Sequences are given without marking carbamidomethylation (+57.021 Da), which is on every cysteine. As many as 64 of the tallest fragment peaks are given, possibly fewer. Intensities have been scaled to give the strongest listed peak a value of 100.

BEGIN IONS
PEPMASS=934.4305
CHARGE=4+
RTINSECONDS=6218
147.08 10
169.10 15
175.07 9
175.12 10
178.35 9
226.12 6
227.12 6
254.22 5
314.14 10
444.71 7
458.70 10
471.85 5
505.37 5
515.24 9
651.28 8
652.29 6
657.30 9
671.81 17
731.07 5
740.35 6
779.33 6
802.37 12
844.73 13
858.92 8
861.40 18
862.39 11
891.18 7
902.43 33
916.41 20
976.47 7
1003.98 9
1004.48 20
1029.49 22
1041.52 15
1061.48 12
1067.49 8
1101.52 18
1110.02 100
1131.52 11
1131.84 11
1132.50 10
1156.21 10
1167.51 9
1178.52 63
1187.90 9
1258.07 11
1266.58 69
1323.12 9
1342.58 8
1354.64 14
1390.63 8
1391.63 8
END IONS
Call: SSPAGFYDQHLPTDPNGFSLGRPN(+0.98)GGYGGGGEQGPSR
Match confidence: good, 85%
Other possibilities: something else (speculative, 15%)
Modified residues: deamidation on N24
Elemental formula: C161H232N48O56
From protein: (thale cress) hypothetical protein (AXX17_At2g40610, A0A178VYF7)
Protein positions: 87-123
Precursor neutral mass: 3733.693 Da
Order not fixed by the main ion series: P3-A4, G5-Q9, P12-T13, G17-F18, G21-N24, G25-S36
Peak annotations:
147.08: a2
169.10: internal PA
175.07: b2
175.12: y1
226.12: internal PAG
314.14: internal PTD
651.28: internal PAGFYD
740.35: y23(3+)
802.37: y17(2+)
844.73: y26(3+)
858.92: y18(2+)
902.43: y19(2+)
1004.48: y21(2+)
1061.48: y22(2+)
1101.52: y23-17(2+)
1110.02: y23(2+)
1131.52: y33(3+)
1167.51: y24(2+)
1178.52: y13
1258.07: y26-17(2+)
1266.58: y26(2+)
1323.12: y27(2+)
1391.63: y28(2+)

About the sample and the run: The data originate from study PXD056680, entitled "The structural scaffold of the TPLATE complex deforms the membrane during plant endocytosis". The biological material was derived from Arabidopsis thaliana. The study determines the structure and flexibility of the plant TPLATE endocytic complex by integrative structural approaches including crosslinking mass spectrometry. Cleavage enzyme: trypsin.